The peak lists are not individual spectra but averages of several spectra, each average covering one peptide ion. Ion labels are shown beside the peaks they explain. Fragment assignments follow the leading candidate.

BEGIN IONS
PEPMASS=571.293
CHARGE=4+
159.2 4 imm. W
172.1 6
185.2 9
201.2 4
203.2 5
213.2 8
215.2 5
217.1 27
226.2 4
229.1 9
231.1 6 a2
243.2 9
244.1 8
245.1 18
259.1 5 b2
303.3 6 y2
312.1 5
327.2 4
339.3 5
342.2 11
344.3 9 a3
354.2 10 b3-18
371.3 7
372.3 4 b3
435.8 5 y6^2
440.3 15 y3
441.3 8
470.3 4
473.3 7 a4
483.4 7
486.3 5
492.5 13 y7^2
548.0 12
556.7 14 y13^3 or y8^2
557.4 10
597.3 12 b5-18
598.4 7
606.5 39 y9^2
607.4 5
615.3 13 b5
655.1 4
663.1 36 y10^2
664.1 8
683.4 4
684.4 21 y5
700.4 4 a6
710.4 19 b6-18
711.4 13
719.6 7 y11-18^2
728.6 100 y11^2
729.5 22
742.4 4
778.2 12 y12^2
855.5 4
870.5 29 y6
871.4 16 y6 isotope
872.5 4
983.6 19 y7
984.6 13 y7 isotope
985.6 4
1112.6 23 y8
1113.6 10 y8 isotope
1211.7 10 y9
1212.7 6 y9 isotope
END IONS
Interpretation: EELENLVMLVELWDEHRK
Estimated confidence: 99%
Mods: none
Elemental formula: C101H160N26O32S
Calculated mass: 2281.1413 Da
Explained intensity: 64%
Cleavages seen: 13 of 17
Order not fixed by the main ion series: E4-N5, D14-E15, R17-K18

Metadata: The sample was sourced from Zea mays. These are HCD spectra. Fragment masses are of low resolution, good to about 0.5 m/z.